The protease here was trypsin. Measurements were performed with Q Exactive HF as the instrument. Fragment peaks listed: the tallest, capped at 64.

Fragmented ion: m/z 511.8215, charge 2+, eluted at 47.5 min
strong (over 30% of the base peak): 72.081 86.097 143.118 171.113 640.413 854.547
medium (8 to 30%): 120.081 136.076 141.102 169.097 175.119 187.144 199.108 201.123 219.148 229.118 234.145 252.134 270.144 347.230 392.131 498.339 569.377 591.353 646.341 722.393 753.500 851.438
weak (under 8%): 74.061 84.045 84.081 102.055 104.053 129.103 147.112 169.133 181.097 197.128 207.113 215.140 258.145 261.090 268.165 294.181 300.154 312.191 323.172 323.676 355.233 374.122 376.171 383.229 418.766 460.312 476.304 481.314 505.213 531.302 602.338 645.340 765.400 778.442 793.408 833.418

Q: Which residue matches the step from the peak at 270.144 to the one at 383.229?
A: Here the gap is 113.085, a match for leucine or isoleucine (L/I) with its residue mass of 113.084.

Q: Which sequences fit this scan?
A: APTLAAPLLR - 99%

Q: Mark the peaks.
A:
- 74.061: Imm-T
- 86.097: Imm-L/I
- 141.102: a2
- 169.097: b2
- 175.119: y1
- 252.134: b3-H2O
- 270.144: b3
- 294.181: internal PTL-H2O
- 312.191: internal PTL
- 355.233: a4
- 383.229: b4
- 476.304: y9++
- 481.314: y4-NH3
- 498.339: y4
- 569.377: y5
- 640.413: y6
- 753.500: y7
- 854.547: y8

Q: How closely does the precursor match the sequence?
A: Theoretical m/z 511.8215; mass error 0.0 ppm.

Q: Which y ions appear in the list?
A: y1, y4, y5, y6, y7, y8 and y9.